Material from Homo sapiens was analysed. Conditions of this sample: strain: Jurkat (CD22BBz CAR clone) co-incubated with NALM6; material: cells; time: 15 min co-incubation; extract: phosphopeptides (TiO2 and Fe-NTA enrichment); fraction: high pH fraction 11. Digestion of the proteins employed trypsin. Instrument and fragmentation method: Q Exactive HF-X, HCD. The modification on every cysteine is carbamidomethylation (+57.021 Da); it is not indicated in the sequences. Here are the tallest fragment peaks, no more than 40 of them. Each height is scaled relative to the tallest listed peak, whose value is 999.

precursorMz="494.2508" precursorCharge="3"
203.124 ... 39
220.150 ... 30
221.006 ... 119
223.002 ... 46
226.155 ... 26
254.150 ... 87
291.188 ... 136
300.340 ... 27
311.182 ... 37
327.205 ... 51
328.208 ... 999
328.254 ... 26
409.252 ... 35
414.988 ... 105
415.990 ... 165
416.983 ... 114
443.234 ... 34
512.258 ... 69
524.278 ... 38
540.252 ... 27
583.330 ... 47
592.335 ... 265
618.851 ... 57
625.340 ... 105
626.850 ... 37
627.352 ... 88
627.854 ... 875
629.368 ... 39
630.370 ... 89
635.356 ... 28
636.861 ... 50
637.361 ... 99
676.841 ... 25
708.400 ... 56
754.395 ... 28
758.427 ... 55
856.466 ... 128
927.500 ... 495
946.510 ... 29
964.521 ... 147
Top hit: GAAGR(+6)PLELS(ph)DFR(+6)
Match confidence: firm
PTMs: a heavy SILAC label on R5, phosphorylation on S10 and a heavy SILAC label on R13
Precursor mass error: +2.1 ppm
Intensity explained: 57%
Backbone bonds with an ion: 4 of 12
Protein: Lamina-associated polypeptide 2, isoforms beta/gamma (TMPO, P42167)
Position in protein: 369-381
Species: Homo sapiens
Residues whose order the peaks leave open: G1-A2, A3-E8, L9-S10, F12-R13
Interpreted peaks: 328.208 y2+, 443.234 y3+, 676.841 y11++, 758.427 b8+, 311.182 y2-NH3+, 512.258 y4-H3PO4+, 625.340 y5-H3PO4+, 754.395 y6-H3PO4+, 964.521 y8-H3PO4+, 592.335 y10-H3PO4++, 627.854 y11-H3PO4++, 220.150 internal GR(+6), 291.188 internal AGR(+6)